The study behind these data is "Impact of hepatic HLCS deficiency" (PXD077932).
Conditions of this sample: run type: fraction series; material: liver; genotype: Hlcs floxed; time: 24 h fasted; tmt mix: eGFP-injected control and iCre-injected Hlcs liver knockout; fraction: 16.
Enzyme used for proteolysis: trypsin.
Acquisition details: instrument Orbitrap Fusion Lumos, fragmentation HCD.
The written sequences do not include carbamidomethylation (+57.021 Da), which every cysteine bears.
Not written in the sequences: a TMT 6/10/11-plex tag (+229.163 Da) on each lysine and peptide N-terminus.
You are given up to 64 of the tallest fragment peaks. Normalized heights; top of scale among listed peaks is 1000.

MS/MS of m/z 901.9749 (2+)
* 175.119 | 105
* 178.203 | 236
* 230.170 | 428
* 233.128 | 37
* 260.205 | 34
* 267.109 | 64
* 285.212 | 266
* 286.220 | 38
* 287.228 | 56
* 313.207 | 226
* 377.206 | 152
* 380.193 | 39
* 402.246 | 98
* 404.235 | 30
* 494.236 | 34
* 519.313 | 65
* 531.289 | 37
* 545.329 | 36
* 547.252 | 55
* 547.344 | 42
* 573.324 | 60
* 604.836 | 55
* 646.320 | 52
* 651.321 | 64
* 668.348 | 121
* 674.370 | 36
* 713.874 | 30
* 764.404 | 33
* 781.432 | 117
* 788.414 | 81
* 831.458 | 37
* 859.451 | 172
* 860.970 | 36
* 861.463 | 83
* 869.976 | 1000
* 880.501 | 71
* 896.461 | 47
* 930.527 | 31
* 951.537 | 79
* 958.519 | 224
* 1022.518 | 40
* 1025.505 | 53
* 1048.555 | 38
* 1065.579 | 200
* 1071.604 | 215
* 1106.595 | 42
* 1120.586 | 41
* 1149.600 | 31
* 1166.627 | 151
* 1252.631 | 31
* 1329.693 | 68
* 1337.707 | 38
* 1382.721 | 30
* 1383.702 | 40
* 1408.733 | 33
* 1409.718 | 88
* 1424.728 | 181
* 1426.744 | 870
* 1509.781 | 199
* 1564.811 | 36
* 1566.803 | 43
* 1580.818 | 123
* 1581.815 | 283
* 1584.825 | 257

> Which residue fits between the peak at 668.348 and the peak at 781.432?
The match is leucine or isoleucine (L/I): gap 113.084, residue mass 113.084.

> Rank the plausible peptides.
1. M(+15.99)PYTNAVIHEVQR, 99%

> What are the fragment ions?
175.12: y(1)
402.25: y(3)
531.29: y(4)
668.35: y(5)
781.43: y(6)
880.50: y(7)
951.54: y(8)
1065.58: y(9)
1166.63: y(10)
1329.69: y(11)
1426.74: y(12)
713.87: y(12)^2
377.21: b(1)
1022.52: b(7)
651.32: y(5)-NH3
764.40: y(6)-NH3
1048.56: y(9)-NH3
1149.60: y(10)-NH3
1408.73: y(12)-H2O
1409.72: y(12)-NH3
573.32: b(3)-CH4SO
674.37: b(4)-CH4SO
788.41: b(5)-CH4SO
859.45: b(6)-CH4SO
958.52: b(7)-CH4SO
1071.60: b(8)-CH4SO
1337.71: b(10)-CH4SO
1383.70: b(10)-H2O
869.98: precursor-CH4SO^2
380.19: IHE internal
494.24: HEVQ internal
547.25: PYTNA internal
646.32: PYTNAV internal
230.17: intact tag

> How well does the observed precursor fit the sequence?
That is an error of +0.3 ppm, since the calculated m/z is 901.9747.

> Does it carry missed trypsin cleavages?
Count: 0.

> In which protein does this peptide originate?
Cytochrome P450 2D11 (Cyp2d11, P24457), residues 356 to 368; it is shared, with other genes numbering 10.

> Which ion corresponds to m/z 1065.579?
The m/z 1065.579 peak is y(9), meaning the last 9 residues (NAVIHEVQR), charge 1+.